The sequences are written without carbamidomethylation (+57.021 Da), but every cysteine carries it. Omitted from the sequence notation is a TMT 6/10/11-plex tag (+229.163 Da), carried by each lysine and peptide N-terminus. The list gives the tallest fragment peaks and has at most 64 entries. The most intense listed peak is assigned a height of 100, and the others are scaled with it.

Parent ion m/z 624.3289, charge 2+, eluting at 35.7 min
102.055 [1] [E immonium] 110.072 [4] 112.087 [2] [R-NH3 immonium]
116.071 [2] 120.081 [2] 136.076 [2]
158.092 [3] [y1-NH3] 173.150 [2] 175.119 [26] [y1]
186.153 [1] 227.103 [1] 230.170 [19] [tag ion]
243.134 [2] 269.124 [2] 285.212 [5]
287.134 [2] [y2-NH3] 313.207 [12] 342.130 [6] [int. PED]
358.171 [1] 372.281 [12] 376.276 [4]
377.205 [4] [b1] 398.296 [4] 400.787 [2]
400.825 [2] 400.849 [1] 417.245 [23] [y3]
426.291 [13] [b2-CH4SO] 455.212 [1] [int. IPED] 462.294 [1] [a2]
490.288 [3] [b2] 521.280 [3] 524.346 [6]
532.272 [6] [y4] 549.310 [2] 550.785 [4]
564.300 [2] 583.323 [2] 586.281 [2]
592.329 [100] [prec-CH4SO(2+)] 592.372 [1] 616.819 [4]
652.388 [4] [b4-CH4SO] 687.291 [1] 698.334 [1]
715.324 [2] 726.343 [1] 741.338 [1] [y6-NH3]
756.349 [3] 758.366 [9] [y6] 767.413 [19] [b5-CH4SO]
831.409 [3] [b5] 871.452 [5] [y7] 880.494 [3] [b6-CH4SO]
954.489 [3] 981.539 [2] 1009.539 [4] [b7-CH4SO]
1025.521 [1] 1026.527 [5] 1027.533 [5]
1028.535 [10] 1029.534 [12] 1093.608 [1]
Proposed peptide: M(ox)IPEDLER, 0.99
Mods: oxidation on M1
Precursor mass error: +0.2 ppm
Bond coverage: 5 of 7

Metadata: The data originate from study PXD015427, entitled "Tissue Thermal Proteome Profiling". The sample was taken from Rattus norvegicus. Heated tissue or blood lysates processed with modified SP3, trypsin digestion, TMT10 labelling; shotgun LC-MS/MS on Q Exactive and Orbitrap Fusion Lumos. The protease used was trypsin. Spectra were acquired by HCD fragmentation.